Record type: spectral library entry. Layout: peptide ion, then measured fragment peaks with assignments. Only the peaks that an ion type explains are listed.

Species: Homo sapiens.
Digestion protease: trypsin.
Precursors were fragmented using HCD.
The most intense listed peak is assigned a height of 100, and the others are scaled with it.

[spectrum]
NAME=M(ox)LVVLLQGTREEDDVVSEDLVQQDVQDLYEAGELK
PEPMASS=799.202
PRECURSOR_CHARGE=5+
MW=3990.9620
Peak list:
129.10 = 19% [y1-H2O] | 136.08 = 32% [imm. Y] | 147.11 = 16% [y1] | 187.11 = 13% [int. VS] |
217.08 = 18% [int. SE] | 227.07 = 9% [int. ED-H2O] | 228.13 = 18% [int. VQ] | 233.13 = 38% [a2] |
240.10 = 10% [int. EAG-H2O] | 244.09 = 27% [int. QD] | 245.08 = 8% [int. ED] | 257.12 = 11% [int. QQ] |
258.11 = 10% [int. EAG] | 260.20 = 23% [y2] | 261.13 = 47% [b2] | 296.20 = 10% [b3-CH4SO] |
332.11 = 45% [int. SED] | 332.20 = 11% [a3] | 343.16 = 15% [int. QDV] | 360.19 = 100% [b3] |
372.15 = 20% [int. QQD] | 431.18 = 13% [int. VSED] | 431.27 = 8% [a4] | 445.19 = 17% [int. SEDL] |
446.26 = 29% [y4] | 458.19 = 8% [int. DVQD] | 459.26 = 39% [b4] | 471.22 = 12% [int. VQQD] |
517.30 = 44% [y5] | 544.35 = 8% [a5] | 572.35 = 24% [b5] | 574.28 = 8% [y10-H2O 2+] |
646.34 = 51% [y6] | 685.43 = 18% [b6] | 808.40 = 56% [b14 2+] | 809.40 = 91% [y7] |
813.49 = 8% [b7] | 857.94 = 16% [b15 2+] | 858.43 = 18% [b15 2+ iso1] | 922.49 = 17% [y8] |
923.48 = 17% [y8 iso1] | 1037.51 = 41% [y9] | 1148.55 = 15% [y10-NH3] | 1165.57 = 28% [y10] |
1264.63 = 8% [y11] | 1379.66 = 14% [y12] | 1615.78 = 9% [b14]
Assignment confidence: 0.99

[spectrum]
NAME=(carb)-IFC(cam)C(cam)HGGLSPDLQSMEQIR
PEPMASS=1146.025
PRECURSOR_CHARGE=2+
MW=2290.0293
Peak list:
129.10 = 18% [a1] | 133.04 = 8% [imm. C(cam)] | 157.10 = 6% [b1] | 175.12 = 21% [y1] |
270.10 = 8% [int. C(cam)H-CO] | 298.10 = 7% [int. C(cam)H] | 416.26 = 14% [y3] | 468.14 = 7% [int. FC(cam)C(cam)] |
545.30 = 8% [y4] | 676.34 = 7% [y5] | 733.29 = 7% [a5] | 761.29 = 9% [b5] |
763.38 = 18% [y6] | 818.30 = 9% [b6] | 834.41 = 25% [y15 2+] | 875.33 = 12% [b7] |
891.43 = 13% [y7] | 914.43 = 9% [y16 2+] | 960.41 = 7% [a8] | 988.41 = 10% [b8] |
994.44 = 12% [y17 2+] | 1004.52 = 51% [y8] | 1057.42 = 6% [b9-H2O] | 1067.97 = 20% [y18 2+] |
1075.44 = 7% [b9] | 1119.55 = 7% [y9] | 1137.51 = 12% [prec-NH3 2+] | 1216.60 = 74% [y10] |
1287.52 = 6% [b11] | 1303.63 = 68% [y11] | 1416.71 = 19% [y12] | 1473.73 = 34% [y13] |
1530.75 = 100% [y14] | 1667.81 = 25% [y15] | 1827.85 = 11% [y16]
Assignment confidence: 0.99

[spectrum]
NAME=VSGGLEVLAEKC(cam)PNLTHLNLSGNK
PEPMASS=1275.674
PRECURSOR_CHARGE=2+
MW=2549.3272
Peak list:
129.10 = 18% [y1-H2O] | 228.13 = 9% [int. NL] | 243.13 = 9% [int. LE] | 261.16 = 10% [y2] |
300.15 = 10% [int. GLE] | 301.15 = 20% [b4] | 315.17 = 40% [int. NLS] | 318.18 = 16% [y3] |
329.18 = 9% [int. AEK] | 342.20 = 15% [int. LEV] | 357.18 = 18% [int. GGLE] | 386.24 = 24% [a5] |
405.21 = 46% [y4] | 414.23 = 21% [b5] | 515.28 = 30% [a6] | 518.29 = 23% [y5] |
525.27 = 41% [b6-H2O] | 543.28 = 100% [b6] | 614.35 = 15% [a7] | 615.31 = 9% [y6-NH3] |
624.33 = 15% [b7-H2O] | 632.33 = 56% [y6] | 642.34 = 51% [b7] | 745.42 = 40% [y7] |
755.43 = 19% [b8] | 826.47 = 16% [b9] | 882.48 = 50% [y8] | 955.00 = 8% [y17 2+] |
955.50 = 15% [b10] | 983.52 = 34% [y9] | 1017.02 = 9% [b19 2+] | 1096.61 = 10% [y10] |
1243.63 = 29% [b12] | 1266.66 = 9% [prec-H2O 2+] | 1267.16 = 21% [prec-NH3 2+] | 1290.68 = 16% [y12-NH3] |
1307.70 = 91% [y12] | 1450.71 = 21% [y13-NH3] | 1467.73 = 61% [y13] | 1578.80 = 12% [y14-NH3] |
1595.82 = 40% [y14] | 1707.85 = 13% [y15-NH3] | 1724.87 = 39% [y15] | 1778.89 = 15% [y16-NH3] |
1795.91 = 49% [y16] | 1891.97 = 11% [y17-NH3] | 1908.99 = 34% [y17] | 1918.99 = 9% [b18]
Assignment confidence: 0.99